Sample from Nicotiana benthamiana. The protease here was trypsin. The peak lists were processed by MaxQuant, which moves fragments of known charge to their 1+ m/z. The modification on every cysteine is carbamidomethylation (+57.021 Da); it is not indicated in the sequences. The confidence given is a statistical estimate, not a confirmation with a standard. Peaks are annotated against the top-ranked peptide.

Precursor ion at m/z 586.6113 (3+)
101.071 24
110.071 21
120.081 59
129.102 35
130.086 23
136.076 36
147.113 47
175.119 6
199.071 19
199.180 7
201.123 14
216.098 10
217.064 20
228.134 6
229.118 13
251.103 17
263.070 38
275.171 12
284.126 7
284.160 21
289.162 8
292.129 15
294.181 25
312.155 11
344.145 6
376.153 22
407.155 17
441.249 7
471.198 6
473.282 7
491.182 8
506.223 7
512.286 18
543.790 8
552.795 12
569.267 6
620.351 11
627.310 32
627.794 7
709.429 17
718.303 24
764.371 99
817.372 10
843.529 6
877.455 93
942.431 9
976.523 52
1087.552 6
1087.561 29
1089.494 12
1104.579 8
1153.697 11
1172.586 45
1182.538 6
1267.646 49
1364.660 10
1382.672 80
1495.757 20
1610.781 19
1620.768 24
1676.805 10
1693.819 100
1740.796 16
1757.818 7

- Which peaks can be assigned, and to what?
  y6+ = 764.371, y7+ = 877.455, y11+ = 1382.672, immonium F = 120.081, y8+ = 976.523, y10+ = 1267.646, y1+ = 147.113, b2+ = 263.070, immonium Y = 136.076, y1-H2O+ = 129.102, y5+ = 627.310, y9-NH3+ = 1087.561, y2+ = 294.181, immonium Q = 101.071, b6-CH4SO+ = 718.303, y1-NH3+ = 130.086, b3+ = 376.153, immonium H = 110.071, y12+ = 1495.757, y13+ = 1610.781, b2-CH4SO+ = 199.071, y4+ = 512.286, DYQ internal = 407.155, YQ internal = 292.129, DI-CO internal = 201.123, DI internal = 229.118, y9++ = 552.795, b3-CH4SO+ = 312.155, b7-CH4SO+ = 817.372, y11-H2O+ = 1364.660, y9+ = 1104.579, y9-H2O++ = 543.790, b4+ = 491.182, y3+ = 441.249, DYQV internal = 506.223, precursor+ = 1757.818, DID internal = 344.145, b10-CH4SO+ = 1182.538, QV internal = 228.134, HDAF internal = 471.198

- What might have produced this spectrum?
  1. M[Oxidation]DIDYQVLHDAFFK	99%

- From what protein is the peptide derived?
  Splicing factor 3B subunit 2 (LOC104229462, A0A1U7X0L3, Nicotiana sylvestris), residues 274 to 287 (shared; other genes: 3).